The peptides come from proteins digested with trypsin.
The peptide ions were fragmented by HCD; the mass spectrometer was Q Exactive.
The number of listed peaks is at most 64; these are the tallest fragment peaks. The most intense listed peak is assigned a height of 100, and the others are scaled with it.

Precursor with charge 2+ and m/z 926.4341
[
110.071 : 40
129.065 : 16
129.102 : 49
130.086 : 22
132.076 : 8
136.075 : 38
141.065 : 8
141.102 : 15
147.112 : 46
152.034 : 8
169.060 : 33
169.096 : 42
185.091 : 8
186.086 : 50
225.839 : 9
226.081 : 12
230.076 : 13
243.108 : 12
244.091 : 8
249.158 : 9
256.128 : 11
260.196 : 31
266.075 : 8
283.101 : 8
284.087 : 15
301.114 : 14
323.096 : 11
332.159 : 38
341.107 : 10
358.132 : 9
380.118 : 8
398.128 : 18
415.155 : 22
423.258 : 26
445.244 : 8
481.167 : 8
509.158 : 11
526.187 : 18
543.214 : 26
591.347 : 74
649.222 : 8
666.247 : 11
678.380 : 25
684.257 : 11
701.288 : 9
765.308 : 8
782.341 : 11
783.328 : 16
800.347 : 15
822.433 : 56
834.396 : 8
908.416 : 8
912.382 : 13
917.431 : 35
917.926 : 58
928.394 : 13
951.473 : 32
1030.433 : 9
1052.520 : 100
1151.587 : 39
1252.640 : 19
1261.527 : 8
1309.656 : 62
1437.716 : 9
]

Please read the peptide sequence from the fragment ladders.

The precursor sits at m/z 926.4341 with charge 2+, so the neutral mass is 1850.854 Da.

Reading from the C-terminal end, the y series starts at water plus a proton (19.018):
y1 147.112: +128.094 = K
y2 260.196: +113.084 = L/I
y3 423.258: +163.062 = Y
y5 591.347: +168.089 = a gap that could be A + P
y6 678.380: +87.033 = S
y8 822.433: +144.053 = a gap that could be G + S
y9 951.473: +129.040 = E
y10 1052.520: +101.047 = T
y11 1151.587: +99.067 = V
y12 1252.640: +101.053 = T
y13 1309.656: +57.016 = G
y14 1437.716: +128.060 = Q
Interval from the last y ion to the full peptide (MH+): 414.14 = a gap, left open

The b ions, taken from the N-terminus, build up from a proton (1.007):
b2 186.086: +185.079 = a gap that could be A + N, or G + Q
b3 301.114: +115.028 = D
b4 415.155: +114.041 = N
b5 543.214: +128.059 = Q
b7 701.288: +158.074 = a gap that could be A + S, or G + T
b8 800.347: +99.059 = V
b10 1030.433: +230.086 = a gap that could be E + T
b? 1261.527: +231.094 = a gap, left open

Together the steps give {185.079}DNQGTVTE{144.053}S{168.089}YLK, with each open stretch written as its mass. Any L could be I.

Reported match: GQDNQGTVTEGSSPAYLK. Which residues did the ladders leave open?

185.079: GQ, 185.080 by calculation
144.053: GS, 144.053 by calculation
168.089: PA, 168.090 by calculation
Whole peptide: calculated 1850.865 Da, measured 1850.854.

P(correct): 0.99
Interpreted peaks:
m/z 129.10: y1-H2O
m/z 130.09: y1-NH3
m/z 136.08: Imm-Y
m/z 141.10: internal PA-CO
m/z 147.11: y1
m/z 169.06: b2-NH3
m/z 169.10: internal PA
m/z 185.09: internal SP
m/z 186.09: b2
m/z 230.08: internal DN
m/z 243.11: internal NQ
m/z 244.09: internal QD
m/z 256.13: internal SPA
m/z 260.20: y2
m/z 283.10: b3-H2O
m/z 284.09: b3-NH3
m/z 301.11: b3
m/z 332.16: internal PAY
m/z 358.13: internal QDN
m/z 398.13: b4-NH3
m/z 415.16: b4
m/z 423.26: y3
m/z 445.24: internal PAYL
m/z 526.19: b5-NH3
m/z 543.21: b5
m/z 591.35: y5
m/z 678.38: y6
m/z 684.26: b7-NH3
m/z 701.29: b7
m/z 782.34: b8-H2O
m/z 783.33: b8-NH3
m/z 800.35: b8
m/z 822.43: y8
m/z 917.43: precursor-H2O 2+
m/z 917.93: precursor-NH3 2+
m/z 951.47: y9
m/z 1030.43: b10
m/z 1052.52: y10
m/z 1151.59: y11
m/z 1252.64: y12
m/z 1261.53: b13
m/z 1309.66: y13
m/z 1437.72: y14